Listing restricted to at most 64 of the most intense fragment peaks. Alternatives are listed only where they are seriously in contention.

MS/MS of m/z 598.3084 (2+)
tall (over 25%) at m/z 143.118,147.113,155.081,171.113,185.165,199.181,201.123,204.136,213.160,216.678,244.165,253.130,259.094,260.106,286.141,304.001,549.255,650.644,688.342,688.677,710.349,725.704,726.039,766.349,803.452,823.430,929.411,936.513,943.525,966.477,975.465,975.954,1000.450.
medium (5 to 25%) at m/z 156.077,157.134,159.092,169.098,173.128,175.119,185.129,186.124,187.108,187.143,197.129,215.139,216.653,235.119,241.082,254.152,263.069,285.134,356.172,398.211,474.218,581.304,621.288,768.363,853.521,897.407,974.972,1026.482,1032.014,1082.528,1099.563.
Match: MQLLETAFSR
Confidence: 0.90
Modified residues: none; Calculated monoisotopic mass: 1194.6067 Da; Precursor mass error: -3.7 ppm; Backbone bonds with an ion: 5 of 9; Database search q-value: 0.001; Protein match: Mitotic spindle assembly checkpoint protein MAD1 (MAD1L1, A0A3Q1MWV1); Protein positions: 736-745; Taxon: Bos taurus; Order not fixed by the main ion series: M1-Q2, T6-S9
Ions assigned:
175.119,y1+
260.106,b2+
581.304,y5+
710.349,y6+
823.430,y7+
936.513,y8+

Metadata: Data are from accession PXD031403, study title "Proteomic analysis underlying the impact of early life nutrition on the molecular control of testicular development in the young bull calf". The biological material was derived from Bos taurus. Holstein bull calves were fed a high or moderate plane of nutrition for the first 12 weeks of life. Testes parenchyma proteomes were compared to see how early life nutrition affects testicular development. Sample details: material: testes parenchyma. The protein sample was treated with trypsin for digestion. Data were collected with HCD fragmentation on Q Exactive.